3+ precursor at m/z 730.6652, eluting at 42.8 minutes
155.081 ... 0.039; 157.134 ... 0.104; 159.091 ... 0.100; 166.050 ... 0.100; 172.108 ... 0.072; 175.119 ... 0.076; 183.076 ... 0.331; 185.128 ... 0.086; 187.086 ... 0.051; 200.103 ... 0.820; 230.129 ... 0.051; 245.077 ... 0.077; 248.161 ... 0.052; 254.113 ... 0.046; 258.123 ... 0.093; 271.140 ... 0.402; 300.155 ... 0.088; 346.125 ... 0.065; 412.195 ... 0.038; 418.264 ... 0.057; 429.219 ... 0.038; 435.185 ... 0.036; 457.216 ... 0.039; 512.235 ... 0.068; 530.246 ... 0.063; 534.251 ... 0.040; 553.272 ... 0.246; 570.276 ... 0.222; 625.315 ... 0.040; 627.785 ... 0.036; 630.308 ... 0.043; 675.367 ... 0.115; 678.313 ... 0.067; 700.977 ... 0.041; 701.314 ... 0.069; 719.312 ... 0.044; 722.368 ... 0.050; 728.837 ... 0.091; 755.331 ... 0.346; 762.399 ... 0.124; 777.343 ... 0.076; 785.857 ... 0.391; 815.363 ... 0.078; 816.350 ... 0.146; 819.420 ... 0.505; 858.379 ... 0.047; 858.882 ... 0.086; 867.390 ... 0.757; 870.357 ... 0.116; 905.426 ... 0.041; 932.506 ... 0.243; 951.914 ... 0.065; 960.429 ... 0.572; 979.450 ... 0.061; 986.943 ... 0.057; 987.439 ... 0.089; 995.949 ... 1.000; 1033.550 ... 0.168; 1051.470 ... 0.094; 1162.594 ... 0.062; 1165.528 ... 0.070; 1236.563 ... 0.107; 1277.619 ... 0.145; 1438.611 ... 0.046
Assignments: 175.119: y1+, 553.272: y4+, 755.331: y6+, 870.357: y7+, 570.276: y9++, 627.785: y10++, 678.313: y11++, 728.837: y12++, 785.857: y13++, 867.390: y14++, 960.429: y15++, 995.949: y16++, 200.103: b2+, 271.140: b3+, 457.216: b4+, 1236.563: y10-H2O+, 777.343: y13-NH3++, 858.379: y14-H2O++, 858.882: y14-NH3++, 951.914: y15-NH3++, 986.943: y16-H2O++, 987.439: y16-NH3++, 1051.470: y17-NH3++, 183.076: b2-NH3+, 254.113: b3-NH3+, 172.108: a2+, 230.129: internal AW-CO, 258.123: internal AW, 159.091: immonium W
Best hit: AQAWYNTTDRLN(deam)SDYNTR
Match confidence: 0.99
Calculated monoisotopic mass: 2188.9774 Da; Precursor error: -1.6 ppm; Matched intensity: 68%; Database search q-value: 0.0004; Protein match: Outer membrane protein assembly factor BamA (bamA, A1B971); Position in protein: 493-510; Organism: Paracoccus denitrificans; Precursor neutral mass: 2188.974 Da

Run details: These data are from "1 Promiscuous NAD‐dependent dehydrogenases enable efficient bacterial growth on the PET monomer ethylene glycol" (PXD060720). The sample originates from Paracoccus denitrificans SD1. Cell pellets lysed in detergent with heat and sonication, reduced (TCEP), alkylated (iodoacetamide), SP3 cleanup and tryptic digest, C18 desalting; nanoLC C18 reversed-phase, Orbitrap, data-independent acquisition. Conditions of this sample: material: cells. The protein sample was treated with trypsin for digestion. Mass spectrometer: Orbitrap Exploris 480. Fragmentation method: HCD.